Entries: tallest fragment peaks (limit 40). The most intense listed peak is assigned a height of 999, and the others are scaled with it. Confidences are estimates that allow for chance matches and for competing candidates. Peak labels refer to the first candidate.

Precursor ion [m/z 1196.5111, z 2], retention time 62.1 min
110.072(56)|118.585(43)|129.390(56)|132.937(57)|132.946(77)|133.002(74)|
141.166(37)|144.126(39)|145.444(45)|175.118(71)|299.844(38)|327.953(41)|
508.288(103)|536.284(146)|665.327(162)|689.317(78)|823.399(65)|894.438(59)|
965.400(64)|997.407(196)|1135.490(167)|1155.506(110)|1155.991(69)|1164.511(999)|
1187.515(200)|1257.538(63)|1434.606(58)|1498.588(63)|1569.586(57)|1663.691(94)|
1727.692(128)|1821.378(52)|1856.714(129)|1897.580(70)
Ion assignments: {"110.072": "Imm-H", "175.118": "y1", "508.288": "a5", "536.284": "b5", "665.327": "b6", "689.317": "y5", "823.399": "b8", "894.438": "b9", "965.400": "y16-CH4SO^2", "997.407": "y16^2", "1135.490": "y8", "1164.511": "p-CH4SO^2", "1187.515": "p-H2O^2", "1257.538": "b12", "1498.588": "y11", "1663.691": "y14-CH4SO", "1727.692": "y14", "1856.714": "y15"}
Top candidate: IGEVHEGTATM[Oxidation]DWMEQEQER
Certainty: 90%
Modifications: oxidation on M11; Mass error: -1.3 ppm; Explained intensity: 75%; Neutral mass: 2391.008 Da

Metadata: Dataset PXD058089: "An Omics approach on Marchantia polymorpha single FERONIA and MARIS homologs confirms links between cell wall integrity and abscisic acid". The biological source of the sample is Marchantia polymorpha. Sample conditions: run type: fraction series; material: thallus with rhizoids; pooled conditions: Tak-1, Tak-2, Mpfer-1, Mpmri-1; extract: strong cation exchange fractionation; fraction: SCX fraction 7. Peptides were produced with trypsin as the protease. For these measurements the instrument was Q Exactive Plus and fragmentation was done by HCD.